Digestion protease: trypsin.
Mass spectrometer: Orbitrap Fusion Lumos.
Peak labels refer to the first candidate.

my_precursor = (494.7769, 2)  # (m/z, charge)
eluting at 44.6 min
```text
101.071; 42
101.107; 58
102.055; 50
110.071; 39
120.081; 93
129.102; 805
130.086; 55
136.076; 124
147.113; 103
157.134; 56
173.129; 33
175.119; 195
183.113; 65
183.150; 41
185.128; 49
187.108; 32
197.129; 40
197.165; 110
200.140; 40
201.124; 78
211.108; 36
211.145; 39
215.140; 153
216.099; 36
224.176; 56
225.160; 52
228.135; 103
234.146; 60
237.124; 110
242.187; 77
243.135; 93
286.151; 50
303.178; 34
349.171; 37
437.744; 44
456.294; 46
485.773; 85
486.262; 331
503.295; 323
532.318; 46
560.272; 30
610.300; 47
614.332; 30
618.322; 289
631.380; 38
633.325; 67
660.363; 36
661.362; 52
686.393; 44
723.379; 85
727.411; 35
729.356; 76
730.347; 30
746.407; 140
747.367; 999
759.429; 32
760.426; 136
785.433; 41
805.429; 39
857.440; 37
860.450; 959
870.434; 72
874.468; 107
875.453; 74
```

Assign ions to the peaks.
175.119 [y1]; 303.178 [y2]; 503.295 [y4]; 618.322 [y5]; 747.367 [y6]; 860.450 [y7]; 242.187 [b2]; 486.262 [b4]; 286.151 [y2-NH3]; 729.356 [y6-H2O]; 224.176 [b2-H2O]; 225.160 [b2-NH3]; 101.107 [a1]; 485.773 [prec-H2O++]; 173.129 [int SI-CO]; 183.113 [int SI-H2O]; 201.124 [int SI]; 215.140 [int LE-CO]; 243.135 [int LE]; 101.071 [imm Q]; 102.055 [imm E]

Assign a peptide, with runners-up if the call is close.
KLEDSIQR
Estimated probability: 99%

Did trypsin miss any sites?
n = 1; after K1.